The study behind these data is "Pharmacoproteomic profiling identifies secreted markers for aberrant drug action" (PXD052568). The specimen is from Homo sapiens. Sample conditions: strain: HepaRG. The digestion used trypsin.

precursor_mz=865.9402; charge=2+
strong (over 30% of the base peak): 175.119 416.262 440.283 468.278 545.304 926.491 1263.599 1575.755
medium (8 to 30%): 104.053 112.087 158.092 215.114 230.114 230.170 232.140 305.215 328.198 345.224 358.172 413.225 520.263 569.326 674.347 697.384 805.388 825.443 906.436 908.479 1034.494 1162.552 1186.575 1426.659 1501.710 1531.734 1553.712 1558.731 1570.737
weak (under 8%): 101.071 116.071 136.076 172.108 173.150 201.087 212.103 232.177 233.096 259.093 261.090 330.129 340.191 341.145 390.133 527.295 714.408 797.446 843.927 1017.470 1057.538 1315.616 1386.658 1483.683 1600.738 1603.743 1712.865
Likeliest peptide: (tmtpro)-YTQQTMEEALGR
Estimated confidence: firm, 99%
Modifications: a TMTpro tag on the N-terminus | Chemical formula: C67[13C]7H120N18[15N]2O25S | Error: +1.7 ppm | Intensity explained: 69% | From protein: von Willebrand factor A domain-containing protein 5A (VWA5A, O00534) | Stretches of unproven order: none
Marked peaks: {"Imm-Q": 101.071, "Imm-M": 104.053, "Imm-R-NH3": 112.087, "Imm-Y": 136.076, "y1-NH3": 158.092, "y1": 175.119, "int(EA)": 201.087, "int(TQ-H2O)": 212.103, "y2-NH3": 215.114, "int(TQ)": 230.114, "y2": 232.140, "int(TM)": 233.096, "int(EE)": 259.093, "int(ME)": 261.090, "cleaved tag": 305.215, "y3-NH3": 328.198, "int(EEA)": 330.129, "y3": 345.224, "int(TQQ)": 358.172, "int(MEE)": 390.133, "y4": 416.262, "a1": 440.283, "b1": 468.278, "y5-H2O": 527.295, "y5": 545.304, "b2": 569.326, "y6": 674.347, "b3": 697.384, "a4": 797.446, "y7": 805.388, "b4": 825.443, "y8": 906.436, "b5-H2O": 908.479, "b5": 926.491, "y9-NH3": 1017.470, "y9": 1034.494, "b6": 1057.538, "y10": 1162.552, "b7": 1186.575, "y11": 1263.599, "b8": 1315.616, "b9": 1386.658}